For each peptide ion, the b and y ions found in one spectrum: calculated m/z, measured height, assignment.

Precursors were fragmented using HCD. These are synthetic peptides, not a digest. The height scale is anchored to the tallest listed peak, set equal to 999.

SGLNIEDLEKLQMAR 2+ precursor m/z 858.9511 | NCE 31
175.119 161 y1
246.156 97 y2
258.145 290 b3
372.188 612 b4
377.197 161 y3
485.272 258 b5
505.255 354 y4
552.298 64 y9++
614.314 64 b6
616.819 97 y10++
618.339 354 y5
673.361 129 y11++
729.341 64 b7
730.382 419 y12++
746.434 354 y6
786.924 161 y13++
815.435 64 y14++
842.425 64 b8
875.477 354 y7
988.561 354 y8
1103.588 548 y9
1212.647 64 b11
1232.630 999 y10
1345.714 226 y11
1459.757 97 y12

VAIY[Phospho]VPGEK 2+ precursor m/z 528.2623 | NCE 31
147.113 40 y1
171.113 340 b2
276.155 20 y2
284.197 30 b3
333.177 40 y3
430.230 999 y4
443.210 699 y7++
478.728 200 y8++
527.227 100 b4
529.298 240 y5
772.328 699 y6
885.412 509 y7
956.449 260 y8

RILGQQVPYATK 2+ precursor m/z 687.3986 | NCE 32
147.113 280 y1
248.160 420 y2
270.192 30 b2
319.198 280 y3
348.711 130 b6++
383.277 60 b3
398.245 130 b7++
440.298 40 b4
446.772 90 b8++
482.261 70 y4
568.357 150 b5
579.314 500 y5
678.382 180 y6
696.415 519 b6
795.484 999 b7
892.536 20 b8
991.521 20 y9
1055.600 200 b9
1126.637 280 b10
1227.684 110 b11

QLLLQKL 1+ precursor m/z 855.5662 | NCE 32
242.150 949 b2
260.197 390 y2
355.234 999 b3
388.255 240 y3
468.318 290 b4
501.340 300 y4
596.377 140 b5
614.424 190 y5
724.472 60 b6

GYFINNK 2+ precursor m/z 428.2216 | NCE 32
147.113 89 y1
221.092 283 b2
261.156 611 y2
318.179 45 y5++
368.160 45 b3
375.199 999 y3
488.283 552 y4
635.351 626 y5

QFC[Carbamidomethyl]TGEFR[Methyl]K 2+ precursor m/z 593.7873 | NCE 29
147.113 40 y1
276.134 250 b2
317.230 30 y2
376.208 90 y6++
436.165 100 b3
456.224 320 y7++
464.298 320 y3
520.735 410 b8++
529.758 130 y8++
593.341 120 y4
650.362 659 y5
751.410 689 y6
911.440 999 y7
1058.509 90 y8